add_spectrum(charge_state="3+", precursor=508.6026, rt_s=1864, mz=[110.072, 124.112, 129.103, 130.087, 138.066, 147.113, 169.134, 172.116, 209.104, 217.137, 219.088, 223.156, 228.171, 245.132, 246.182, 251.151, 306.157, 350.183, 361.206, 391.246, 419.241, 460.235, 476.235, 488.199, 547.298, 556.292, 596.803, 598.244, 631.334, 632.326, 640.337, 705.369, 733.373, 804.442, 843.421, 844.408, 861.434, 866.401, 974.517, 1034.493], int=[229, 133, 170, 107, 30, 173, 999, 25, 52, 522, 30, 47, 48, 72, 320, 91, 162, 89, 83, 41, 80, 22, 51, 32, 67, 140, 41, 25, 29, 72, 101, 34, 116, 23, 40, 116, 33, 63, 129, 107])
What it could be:
1. IMPAHLQTGVDDVK (prob. 99%)
Modified residues: none
Precursor error: +3.0 ppm
Observed mass: 1522.786 Da
Order taken from the database: I1-M2, P3-A4, G9-V10
Peak assignments: 147.113 (y1) | 246.182 (y2) | 361.206 (y3) | 476.235 (y4) | 632.326 (y6) | 733.373 (y7) | 861.434 (y8) | 974.517 (y9) | 556.292 (y10(2+)) | 640.337 (y12(2+)) | 245.132 (b2) | 129.103 (y1-H2O) | 130.087 (y1-NH3) | 228.171 (y2-H2O) | 843.421 (y8-H2O) | 844.408 (y8-NH3) | 631.334 (y12-H2O(2+)) | 217.137 (a2) | 209.104 (int. AH) | 223.156 (int. HL-CO) | 251.151 (int. HL) | 306.157 (int. PAH) | 419.241 (int. PAHL) | 547.298 (int. PAHLQ) | 110.072 (immonium H)

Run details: The specimen is from Homo sapiens. Acquired with HCD fragmentation.